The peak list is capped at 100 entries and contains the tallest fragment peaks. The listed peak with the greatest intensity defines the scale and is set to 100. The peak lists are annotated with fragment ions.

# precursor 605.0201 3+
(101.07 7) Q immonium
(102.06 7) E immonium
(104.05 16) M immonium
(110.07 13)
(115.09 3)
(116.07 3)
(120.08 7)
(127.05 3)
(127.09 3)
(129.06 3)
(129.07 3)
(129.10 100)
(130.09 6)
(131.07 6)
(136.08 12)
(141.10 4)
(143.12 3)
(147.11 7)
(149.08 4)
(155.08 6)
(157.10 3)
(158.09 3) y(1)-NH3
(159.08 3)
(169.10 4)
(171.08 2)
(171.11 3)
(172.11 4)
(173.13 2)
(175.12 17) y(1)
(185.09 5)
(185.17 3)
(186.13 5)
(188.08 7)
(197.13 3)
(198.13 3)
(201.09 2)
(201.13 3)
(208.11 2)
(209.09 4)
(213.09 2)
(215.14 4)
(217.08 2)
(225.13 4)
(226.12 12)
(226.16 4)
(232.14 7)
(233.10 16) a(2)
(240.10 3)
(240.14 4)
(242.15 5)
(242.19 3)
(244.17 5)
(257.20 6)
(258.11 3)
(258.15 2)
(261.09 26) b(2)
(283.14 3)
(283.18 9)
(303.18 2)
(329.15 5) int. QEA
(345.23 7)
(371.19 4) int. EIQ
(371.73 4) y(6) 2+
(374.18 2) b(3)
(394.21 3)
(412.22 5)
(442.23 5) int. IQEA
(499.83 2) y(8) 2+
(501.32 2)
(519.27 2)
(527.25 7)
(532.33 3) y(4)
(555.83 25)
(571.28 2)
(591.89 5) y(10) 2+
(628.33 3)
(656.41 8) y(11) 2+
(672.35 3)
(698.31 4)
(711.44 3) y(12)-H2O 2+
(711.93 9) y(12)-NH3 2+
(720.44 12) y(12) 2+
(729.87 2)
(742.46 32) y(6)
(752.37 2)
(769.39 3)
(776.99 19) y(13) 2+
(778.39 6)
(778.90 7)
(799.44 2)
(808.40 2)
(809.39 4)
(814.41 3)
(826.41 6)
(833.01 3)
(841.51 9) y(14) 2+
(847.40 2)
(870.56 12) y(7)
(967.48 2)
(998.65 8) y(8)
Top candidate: MEIQEAIKKPLTQKR 99%
Calculated monoisotopic mass: 1812.0291 Da
Precursor mass error: +5.1 ppm
Backbone bonds with an ion: 10 of 14
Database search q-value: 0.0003
From protein: SWI/SNF-related matrix-associated actin-dependent regulator of chromatin subfamily D member 2 (SMARCD2, Q92925)
Position in protein: 178-192
Organism: Homo sapiens
Observed mass: 1812.038 Da
Order taken from the database: A6-I7, P10-L11, T12-K14

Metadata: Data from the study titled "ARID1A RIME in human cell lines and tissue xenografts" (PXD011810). The specimen is from Homo sapiens. Recorded for this sample: treatment: BRG1 immunoprecipitation; extract: chromatin-bound proteins (RIME); method: Q Exactive HF, data-dependent MS2, label-free. Proteolysis: trypsin. Ions fragmented via HCD.